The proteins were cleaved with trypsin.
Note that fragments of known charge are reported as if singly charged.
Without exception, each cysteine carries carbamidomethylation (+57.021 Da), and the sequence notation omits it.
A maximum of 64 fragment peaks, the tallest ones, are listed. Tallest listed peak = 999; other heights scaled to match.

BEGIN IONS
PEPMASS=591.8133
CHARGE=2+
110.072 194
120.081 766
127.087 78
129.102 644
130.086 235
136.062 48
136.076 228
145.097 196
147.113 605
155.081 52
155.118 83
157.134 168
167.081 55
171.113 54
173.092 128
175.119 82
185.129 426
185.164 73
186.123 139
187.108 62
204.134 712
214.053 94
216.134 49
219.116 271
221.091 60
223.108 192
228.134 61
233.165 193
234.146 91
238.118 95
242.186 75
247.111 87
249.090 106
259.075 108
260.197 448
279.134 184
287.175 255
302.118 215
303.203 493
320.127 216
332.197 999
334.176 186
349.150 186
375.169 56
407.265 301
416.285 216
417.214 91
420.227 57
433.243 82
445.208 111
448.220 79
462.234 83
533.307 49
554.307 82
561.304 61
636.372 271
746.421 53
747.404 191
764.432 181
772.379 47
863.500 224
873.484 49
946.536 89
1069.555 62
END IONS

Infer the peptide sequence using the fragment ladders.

In neutral form, the 2+ precursor at m/z 591.8133 has a mass of 1181.612 Da.

y ions read from the C-terminal end; the starting point is water plus a proton (19.018):
y1 147.113: +128.095 = K
y2 204.134: +57.021 = G
y3 303.203: +99.069 = V
y4 416.285: +113.082 = L/I
y6 636.372: +220.087 = a gap consistent with G + Y
y7 764.432: +128.060 = Q
y8 863.500: +99.068 = V
What is left from the last y ion to MH+: 319.12 = a stretch of undetermined residues

From the N-terminus, the b series, with one proton (1.007) as its origin:
b2 173.092: +172.085 = a gap consistent with A + T
b3 320.127: +147.035 = M(+15.99)

Reading, N- to C-terminus: <172.085>M(+15.99)VQ<220.087>LVGK (unresolved stretches are given as masses). L is written for L/I.

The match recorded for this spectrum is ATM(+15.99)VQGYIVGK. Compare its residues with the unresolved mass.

Gap 172.085 -> AT (172.085)
Gap 220.087 -> GY (220.085)
The whole peptide comes to 1181.611 Da, against 1181.612 measured.

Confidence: confident
Identified fragments:
204.134,y_2
129.102,y_1-H2O
147.113,y_1
303.203,y_3
636.372,y_6
130.086,y_1-NH3
136.076,imm Y
863.500,y_8
320.127,b_3
416.285,y_4
302.118,b_3-H2O
145.097,a_2
747.404,y_7-NH3
334.176,int. GYI
349.150,int. QGY
764.432,y_7
186.123,y_2-H2O
173.092,b_2
946.536,y_9-CH4SO
462.234,int. QGYI
433.243,int. GYIV
448.220,int. VQGY
187.108,y_2-NH3
375.169,int. M(+15.99)VQ
155.081,b_2-H2O